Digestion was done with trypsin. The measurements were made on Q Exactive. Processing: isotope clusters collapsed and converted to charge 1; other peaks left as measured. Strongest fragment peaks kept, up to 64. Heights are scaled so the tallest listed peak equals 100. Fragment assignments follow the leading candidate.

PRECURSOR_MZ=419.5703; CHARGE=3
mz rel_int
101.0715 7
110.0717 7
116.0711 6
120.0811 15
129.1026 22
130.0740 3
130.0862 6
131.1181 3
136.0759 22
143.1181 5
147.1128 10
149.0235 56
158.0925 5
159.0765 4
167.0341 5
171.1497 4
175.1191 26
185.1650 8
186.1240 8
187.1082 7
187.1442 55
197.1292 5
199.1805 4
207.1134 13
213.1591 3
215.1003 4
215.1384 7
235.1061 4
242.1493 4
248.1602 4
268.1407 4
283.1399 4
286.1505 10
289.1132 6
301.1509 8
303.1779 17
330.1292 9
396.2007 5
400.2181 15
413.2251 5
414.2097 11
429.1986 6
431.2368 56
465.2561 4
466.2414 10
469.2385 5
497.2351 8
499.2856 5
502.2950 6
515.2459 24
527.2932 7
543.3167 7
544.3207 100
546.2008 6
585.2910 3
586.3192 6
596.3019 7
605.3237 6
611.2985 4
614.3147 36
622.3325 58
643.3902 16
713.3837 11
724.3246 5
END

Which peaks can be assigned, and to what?
175.1191 y1 | 303.1779 y2 | 431.2368 y3 | 544.3207 y4 | 643.3902 y5 | 186.1240 b2 | 301.1509 b3 | 400.2181 b4 | 515.2459 b5 | 614.3147 b6 | 713.3837 b7 | 158.0925 y1-NH3 | 286.1505 y2-NH3 | 413.2251 y3-H2O | 414.2097 y3-NH3 | 527.2932 y4-NH3 | 283.1399 b3-H2O | 497.2351 b5-H2O | 596.3019 b6-H2O | 586.3192 a6 | 185.1650 internal VL-CO | 213.1591 internal VL | 242.1493 internal LQ | 330.1292 internal DVD | 429.1986 internal DVDV | 101.0715 immonium Q

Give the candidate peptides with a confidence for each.
GKDVDVVLQQR
Est. probability: 0.99

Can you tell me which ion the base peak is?
m/z 544.3207: y4, the last 4 residues (LQQR), charge 1+.

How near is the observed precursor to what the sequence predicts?
Against the calculated m/z of 419.5701, the error is +0.5 ppm.

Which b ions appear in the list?
b2, b3, b4, b5, b6 and b7.

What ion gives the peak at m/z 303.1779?
It is y2 at m/z 303.1779: the last 2 residues (QR), charge 1+.